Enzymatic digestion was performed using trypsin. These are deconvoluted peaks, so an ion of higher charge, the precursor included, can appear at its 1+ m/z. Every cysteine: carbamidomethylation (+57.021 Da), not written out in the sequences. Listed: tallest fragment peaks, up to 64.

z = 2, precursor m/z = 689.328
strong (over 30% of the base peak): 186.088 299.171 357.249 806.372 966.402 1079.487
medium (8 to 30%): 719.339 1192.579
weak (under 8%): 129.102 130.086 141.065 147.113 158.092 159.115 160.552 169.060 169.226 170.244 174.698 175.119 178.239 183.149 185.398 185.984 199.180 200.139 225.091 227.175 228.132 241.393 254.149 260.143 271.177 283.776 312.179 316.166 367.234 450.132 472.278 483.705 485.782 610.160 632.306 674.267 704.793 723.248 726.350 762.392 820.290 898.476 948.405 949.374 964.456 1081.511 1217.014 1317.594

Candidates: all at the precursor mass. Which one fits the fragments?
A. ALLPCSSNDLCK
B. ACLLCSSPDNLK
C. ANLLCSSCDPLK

C

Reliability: 0.99
What each peak is: 129.102 = y1-H2O, 130.086 = y1-NH3, 147.113 = y1, 158.092 = a2, 169.060 = b2-NH3, 186.088 = b2, 199.180 = internal LL-CO, 200.139 = internal NL-CO, 227.175 = internal LL, 228.132 = internal NL, 271.177 = a3, 299.171 = b3, 357.249 = y3, 450.132 = internal SSCD, 472.278 = y4, 483.705 = y8²⁺, 632.306 = y5, 719.339 = y6, 806.372 = y7, 949.374 = y8-NH3, 966.402 = y8, 1079.487 = y9, 1192.579 = y10